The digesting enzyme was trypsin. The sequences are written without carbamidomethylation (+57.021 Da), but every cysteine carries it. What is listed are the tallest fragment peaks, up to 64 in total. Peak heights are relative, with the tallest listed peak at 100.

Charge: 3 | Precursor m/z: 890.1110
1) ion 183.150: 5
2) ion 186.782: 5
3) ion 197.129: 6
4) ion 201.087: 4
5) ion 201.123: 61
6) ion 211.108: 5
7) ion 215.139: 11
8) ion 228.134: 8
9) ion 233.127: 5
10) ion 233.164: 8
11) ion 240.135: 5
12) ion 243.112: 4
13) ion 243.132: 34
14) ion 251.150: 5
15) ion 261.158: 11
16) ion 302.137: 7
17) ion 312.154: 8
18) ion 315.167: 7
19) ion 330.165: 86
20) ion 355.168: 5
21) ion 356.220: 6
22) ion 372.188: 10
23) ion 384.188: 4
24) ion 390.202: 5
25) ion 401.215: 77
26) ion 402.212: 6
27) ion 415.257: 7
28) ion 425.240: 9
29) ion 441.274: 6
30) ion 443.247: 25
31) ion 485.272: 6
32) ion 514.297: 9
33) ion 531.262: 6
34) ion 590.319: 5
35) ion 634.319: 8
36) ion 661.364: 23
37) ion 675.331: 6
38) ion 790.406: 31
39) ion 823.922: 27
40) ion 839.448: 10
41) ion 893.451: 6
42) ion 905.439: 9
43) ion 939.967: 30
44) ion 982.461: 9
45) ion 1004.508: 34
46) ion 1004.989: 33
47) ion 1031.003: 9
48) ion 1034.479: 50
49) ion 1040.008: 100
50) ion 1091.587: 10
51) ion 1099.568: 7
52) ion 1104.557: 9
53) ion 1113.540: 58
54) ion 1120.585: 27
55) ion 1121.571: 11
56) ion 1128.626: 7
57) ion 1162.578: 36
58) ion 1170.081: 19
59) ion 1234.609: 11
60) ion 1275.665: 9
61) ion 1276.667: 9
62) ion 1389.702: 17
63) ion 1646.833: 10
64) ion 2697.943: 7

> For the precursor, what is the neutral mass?
2667.311 Da, where the mass equals 3 times (m/z − 1.00728).

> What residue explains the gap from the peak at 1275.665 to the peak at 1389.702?
A residue mass of 114.043, that of asparagine (N), matches the observed gap of 114.037.

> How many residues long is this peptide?
The peptide has 23 residues.

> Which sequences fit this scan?
SLELFAETMGSLNLKEDEFLPER, very strong

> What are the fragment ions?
[(401.215, "y3"), (514.297, "y4"), (905.439, "y7"), (1034.479, "y8"), (1162.578, "y9"), (1275.665, "y10"), (1389.702, "y11"), (1646.833, "y14"), (823.922, "y14 2+"), (1040.008, "y18 2+"), (1113.540, "y19 2+"), (1170.081, "y20 2+"), (1234.609, "y21 2+"), (201.123, "b2"), (330.165, "b3"), (443.247, "b4"), (590.319, "b5"), (661.364, "b6"), (790.406, "b7"), (939.967, "b17 2+"), (384.188, "y3-NH3"), (1031.003, "y18-H2O 2+"), (312.154, "b3-H2O"), (425.240, "b4-H2O"), (415.257, "a4"), (201.087, "internal-AE"), (215.139, "internal-LE-CO"), (228.134, "internal-LN"), (233.164, "internal-LF-CO"), (243.132, "internal-LE"), (261.158, "internal-LF"), (302.137, "internal-AET"), (315.167, "internal-SLN"), (356.220, "internal-LEL"), (372.188, "internal-GSLN"), (390.202, "internal-ELF"), (485.272, "internal-NLKE"), (1276.667, "y10 iso1")]

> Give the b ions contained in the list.
b2, b3, b4, b5, b6, b7 and b17.